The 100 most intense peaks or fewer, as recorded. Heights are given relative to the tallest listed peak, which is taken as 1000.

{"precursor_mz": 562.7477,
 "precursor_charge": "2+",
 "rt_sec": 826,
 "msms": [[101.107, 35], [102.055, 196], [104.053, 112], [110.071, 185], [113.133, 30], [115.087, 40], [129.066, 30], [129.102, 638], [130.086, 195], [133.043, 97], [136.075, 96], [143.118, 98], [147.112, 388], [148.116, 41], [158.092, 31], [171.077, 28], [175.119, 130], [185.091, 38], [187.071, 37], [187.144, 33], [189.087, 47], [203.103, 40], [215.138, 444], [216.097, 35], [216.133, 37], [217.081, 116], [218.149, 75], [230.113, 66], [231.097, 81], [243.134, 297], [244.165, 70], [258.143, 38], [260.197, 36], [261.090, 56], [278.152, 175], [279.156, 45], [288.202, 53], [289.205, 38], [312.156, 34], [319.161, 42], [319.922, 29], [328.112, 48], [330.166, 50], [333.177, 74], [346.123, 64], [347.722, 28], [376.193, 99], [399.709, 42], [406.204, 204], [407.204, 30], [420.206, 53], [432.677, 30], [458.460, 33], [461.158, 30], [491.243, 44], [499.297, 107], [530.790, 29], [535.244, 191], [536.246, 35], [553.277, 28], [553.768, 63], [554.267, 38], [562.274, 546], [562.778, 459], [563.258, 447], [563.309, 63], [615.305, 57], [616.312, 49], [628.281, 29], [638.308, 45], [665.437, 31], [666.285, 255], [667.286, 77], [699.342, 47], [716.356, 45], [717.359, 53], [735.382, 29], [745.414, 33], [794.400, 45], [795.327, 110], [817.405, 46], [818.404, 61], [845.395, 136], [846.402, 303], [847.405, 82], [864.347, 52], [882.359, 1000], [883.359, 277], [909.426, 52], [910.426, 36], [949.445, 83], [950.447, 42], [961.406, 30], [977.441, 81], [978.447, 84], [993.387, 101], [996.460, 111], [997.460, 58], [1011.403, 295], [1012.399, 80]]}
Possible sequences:
#1 IESEMEGSSR (0.99)
Mods: none
Share of listed intensity explained: 37%
From protein: Heterogeneous nuclear ribonucleoprotein H3-like isoform X2 (LOC116303941, A0A6P8IT26)
Residues the ladder does not order: G7-S9
Identified fragments:
y1+ 175.119
y4+ 406.204
y5+ 535.244
y6+ 666.285
y7+ 795.327
y8+ 882.359
y9+ 1011.403
b2+ 243.134
b3+ 330.166
y1-NH3+ 158.092
y8-H2O+ 864.347
y8-H2O++ 432.677
y9-H2O+ 993.387
b3-H2O+ 312.156
a2+ 215.138
internal ESE-H2O 328.112
internal ESE 346.123
immonium E 102.055
immonium M 104.053
y4+ isotope 407.204
y5+ isotope 536.246
y6+ isotope 667.286
y8+ isotope 883.359
y9+ isotope 1012.399

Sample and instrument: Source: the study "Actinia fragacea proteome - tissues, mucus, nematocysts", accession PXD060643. This sample is of Actinia fragacea origin. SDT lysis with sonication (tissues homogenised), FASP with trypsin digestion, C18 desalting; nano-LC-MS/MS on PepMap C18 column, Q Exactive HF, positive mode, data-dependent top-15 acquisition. Digest: trypsin. Recorded on Q Exactive HF.